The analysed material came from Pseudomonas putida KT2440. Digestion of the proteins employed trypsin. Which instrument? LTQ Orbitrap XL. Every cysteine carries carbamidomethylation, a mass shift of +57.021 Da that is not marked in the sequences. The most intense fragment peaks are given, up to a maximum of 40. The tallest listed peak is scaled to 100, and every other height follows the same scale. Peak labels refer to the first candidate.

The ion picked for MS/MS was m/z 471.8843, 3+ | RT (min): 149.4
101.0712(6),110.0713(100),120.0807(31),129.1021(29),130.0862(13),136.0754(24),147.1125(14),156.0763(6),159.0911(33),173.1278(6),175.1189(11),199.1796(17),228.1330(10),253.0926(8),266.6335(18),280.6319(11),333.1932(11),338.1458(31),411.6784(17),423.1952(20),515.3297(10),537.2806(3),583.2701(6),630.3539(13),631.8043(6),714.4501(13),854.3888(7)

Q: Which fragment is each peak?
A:
- immonium Q, 101.0712
- immonium H, 110.0713
- immonium F, 120.0807
- y1-H2O, 129.1021
- y1-NH3, 130.0862
- y1, 147.1125
- immonium W, 159.0911
- internal-HD, 253.0926
- b5(2+), 280.6319
- y2, 333.1932
- b6(2+), 338.1458
- b7(2+), 411.6784
- b4, 423.1952
- y6, 854.3888

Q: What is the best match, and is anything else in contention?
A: HGDLHDFMQWK
Posterior probability: 0.99

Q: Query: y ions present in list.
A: y1, y2 and y6.